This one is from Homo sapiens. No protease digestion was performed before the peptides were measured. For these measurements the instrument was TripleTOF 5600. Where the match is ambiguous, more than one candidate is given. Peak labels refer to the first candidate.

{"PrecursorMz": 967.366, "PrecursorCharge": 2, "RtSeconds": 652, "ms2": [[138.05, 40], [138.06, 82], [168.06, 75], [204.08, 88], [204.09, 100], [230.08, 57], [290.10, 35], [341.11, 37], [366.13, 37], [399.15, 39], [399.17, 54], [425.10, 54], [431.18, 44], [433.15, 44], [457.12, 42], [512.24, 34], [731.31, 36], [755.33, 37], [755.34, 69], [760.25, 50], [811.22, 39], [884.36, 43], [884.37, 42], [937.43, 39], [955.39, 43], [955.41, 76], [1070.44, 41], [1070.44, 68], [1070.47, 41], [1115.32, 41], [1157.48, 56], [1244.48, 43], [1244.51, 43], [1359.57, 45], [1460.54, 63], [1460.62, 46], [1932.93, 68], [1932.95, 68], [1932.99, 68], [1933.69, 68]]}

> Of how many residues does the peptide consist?
17 residues long.

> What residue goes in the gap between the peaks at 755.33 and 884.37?
The gap amounts to 129.04; the matching residue is glutamate (E) at residue mass 129.04.

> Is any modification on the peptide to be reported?
No, there is none to report.

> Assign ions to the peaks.
y(3) 399.17, y(4) 512.24, y(6) 755.33, y(7) 884.37, y(8) 955.41, y(9) 1070.44, y(10) 1157.48, y(11) 1244.51, y(13) 1460.54, b(2) 230.08, y(8)-H2O 937.43, b(3)-H2O 341.11, b(4)-NH3 457.12, precursor 1933.69, internal-DSS 290.10

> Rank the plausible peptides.
DNEDTDSSDAENEINEH 99%